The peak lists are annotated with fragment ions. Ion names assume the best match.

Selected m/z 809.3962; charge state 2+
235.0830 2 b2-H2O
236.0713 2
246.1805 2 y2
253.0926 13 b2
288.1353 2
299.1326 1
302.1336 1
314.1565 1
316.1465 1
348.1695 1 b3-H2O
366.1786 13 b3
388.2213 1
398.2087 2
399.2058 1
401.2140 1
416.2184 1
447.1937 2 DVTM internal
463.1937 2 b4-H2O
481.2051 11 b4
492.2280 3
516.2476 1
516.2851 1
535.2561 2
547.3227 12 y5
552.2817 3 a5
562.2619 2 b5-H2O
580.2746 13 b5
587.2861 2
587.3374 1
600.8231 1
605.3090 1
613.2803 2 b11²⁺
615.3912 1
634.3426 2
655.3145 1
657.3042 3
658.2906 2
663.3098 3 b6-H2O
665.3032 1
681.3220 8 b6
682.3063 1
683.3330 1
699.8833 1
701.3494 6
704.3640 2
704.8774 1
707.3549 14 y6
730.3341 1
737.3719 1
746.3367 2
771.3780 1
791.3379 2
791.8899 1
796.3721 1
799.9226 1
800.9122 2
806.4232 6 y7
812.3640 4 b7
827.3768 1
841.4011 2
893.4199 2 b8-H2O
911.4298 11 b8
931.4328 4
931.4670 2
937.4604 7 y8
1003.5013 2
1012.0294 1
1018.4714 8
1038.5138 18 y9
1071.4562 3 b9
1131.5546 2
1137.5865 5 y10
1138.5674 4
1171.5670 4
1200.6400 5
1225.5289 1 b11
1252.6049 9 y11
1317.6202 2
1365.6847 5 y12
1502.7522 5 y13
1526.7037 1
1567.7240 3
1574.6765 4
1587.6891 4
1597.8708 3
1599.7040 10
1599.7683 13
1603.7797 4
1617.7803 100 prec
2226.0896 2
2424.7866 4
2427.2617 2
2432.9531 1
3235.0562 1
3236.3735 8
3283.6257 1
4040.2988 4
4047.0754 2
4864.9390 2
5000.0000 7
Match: DHIDVTMVC[Carbamidomethyl]PGFVK
Assignment confidence: secure
Calculated mass: 1616.7691 Da
Mass error: +5.4 ppm
Bonds covered: 11 of 13
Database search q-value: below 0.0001
Precursor neutral mass: 1616.778 Da
Order taken from the database: P10-G11, V13-K14

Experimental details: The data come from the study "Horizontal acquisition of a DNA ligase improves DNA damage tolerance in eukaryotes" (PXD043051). The sample originates from Adineta vaga. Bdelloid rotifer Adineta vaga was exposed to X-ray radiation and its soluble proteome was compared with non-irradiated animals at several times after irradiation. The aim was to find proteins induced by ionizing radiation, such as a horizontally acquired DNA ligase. Conditions of this sample: material: whole animal soluble protein extract. Enzymatic digestion was performed using trypsin. Instrument for these spectra: timsTOF Pro.